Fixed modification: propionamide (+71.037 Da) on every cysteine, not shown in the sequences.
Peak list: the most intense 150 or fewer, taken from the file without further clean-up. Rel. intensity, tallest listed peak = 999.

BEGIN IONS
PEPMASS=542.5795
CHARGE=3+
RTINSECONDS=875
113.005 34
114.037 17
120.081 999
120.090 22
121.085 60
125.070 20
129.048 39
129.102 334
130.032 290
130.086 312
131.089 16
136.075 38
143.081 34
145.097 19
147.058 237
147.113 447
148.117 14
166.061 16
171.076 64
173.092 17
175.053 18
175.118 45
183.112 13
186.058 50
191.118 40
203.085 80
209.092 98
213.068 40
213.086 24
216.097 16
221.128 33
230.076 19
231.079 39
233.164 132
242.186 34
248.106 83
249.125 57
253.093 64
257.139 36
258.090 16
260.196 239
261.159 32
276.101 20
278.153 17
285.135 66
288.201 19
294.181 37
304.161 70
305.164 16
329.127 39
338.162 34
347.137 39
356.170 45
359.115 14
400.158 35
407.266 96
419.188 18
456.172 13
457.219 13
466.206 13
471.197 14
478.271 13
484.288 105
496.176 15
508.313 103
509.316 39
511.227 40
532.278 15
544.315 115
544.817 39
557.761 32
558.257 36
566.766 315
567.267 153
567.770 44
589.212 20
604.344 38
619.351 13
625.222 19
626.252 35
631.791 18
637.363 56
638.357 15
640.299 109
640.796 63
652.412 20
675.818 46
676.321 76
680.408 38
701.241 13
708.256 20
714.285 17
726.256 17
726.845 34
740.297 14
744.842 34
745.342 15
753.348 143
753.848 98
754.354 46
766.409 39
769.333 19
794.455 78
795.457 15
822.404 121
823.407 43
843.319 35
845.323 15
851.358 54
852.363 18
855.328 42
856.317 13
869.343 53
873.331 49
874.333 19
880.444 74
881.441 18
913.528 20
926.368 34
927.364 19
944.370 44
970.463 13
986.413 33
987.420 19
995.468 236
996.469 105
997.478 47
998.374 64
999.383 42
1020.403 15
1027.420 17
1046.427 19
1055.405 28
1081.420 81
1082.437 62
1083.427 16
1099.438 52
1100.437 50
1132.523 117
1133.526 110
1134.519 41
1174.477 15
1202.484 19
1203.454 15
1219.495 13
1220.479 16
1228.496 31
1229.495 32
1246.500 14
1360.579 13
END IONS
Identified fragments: y_1 (147.113), y_2 (260.196), y_3 (407.266), y_4 (508.313), y_5 (637.363), y_7 (880.444), y_8 (995.468), y_9 (1132.523), y_9 2+ (566.766), y_10 2+ (640.299), y_11 2+ (675.818), b_2 (276.101), b_3 (347.137), y_1-H2O (129.102), y_1-NH3 (130.086), y_2-H2O (242.186), y_5-H2O (619.351), y_9-H2O 2+ (557.761), y_9-NH3 2+ (558.257), y_10-NH3 2+ (631.791), b_2-H2O (258.090), b_3-H2O (329.127), a_1 (147.058), a_2 (248.106), int TA-CO (145.097), int TA (173.092), int TF-CO (221.128), int DN (230.076), int FL-CO (233.164), int TF (249.125), int HD (253.093), int FH-CO (257.139), int FL (261.159), int FH (285.135), int AFH (356.170), int FHD (400.158), int TAFH (457.219), int AFHD (471.197), int HDNE (496.176), immonium F (120.081), immonium F 13C (121.085), y_1-NH3 13C (131.089), y_1 13C (148.117), y_4 13C (509.316), y_9 2+ 13C (567.267), y_9 2+ 13C2 (567.770), y_10 2+ 13C (640.796), y_11 2+ 13C (676.321), y_7 13C (881.441), y_8 13C (996.469), y_8 13C2 (997.478), y_9 13C (1133.526), y_9 13C2 (1134.519)
Ranking:
#1 CTAFHDNEETFLK: high
Mods: only the fixed ones
Formula: C71H104N18O24S
Monoisotopic mass: 1624.7192 Da
Error: -1.5 ppm
Backbone bonds with an ion: 10 of 12
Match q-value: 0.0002
Source protein: Albumin (ALB, P02768)
Location: 148-160
Neutral mass: 1624.717 Da
Residues the ladder does not order: C1-T2, N7-E8

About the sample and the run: Sample: Homo sapiens. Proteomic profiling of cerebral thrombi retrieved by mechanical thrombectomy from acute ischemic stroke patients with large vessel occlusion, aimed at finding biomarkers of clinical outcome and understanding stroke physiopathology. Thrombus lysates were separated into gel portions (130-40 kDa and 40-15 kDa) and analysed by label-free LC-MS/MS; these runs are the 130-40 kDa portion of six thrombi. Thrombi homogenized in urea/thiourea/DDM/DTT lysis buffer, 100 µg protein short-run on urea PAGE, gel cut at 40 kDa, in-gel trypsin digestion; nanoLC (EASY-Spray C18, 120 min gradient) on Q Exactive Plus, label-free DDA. Experimental condition: material: cerebral thrombus; clinical group: acute ischemic stroke with large vessel occlusion; treatment: mechanical thrombectomy; extract: gel portion 130-40 kDa, in-gel tryptic digest. The peptides come from proteins digested with trypsin. Ion dissociation was performed by HCD.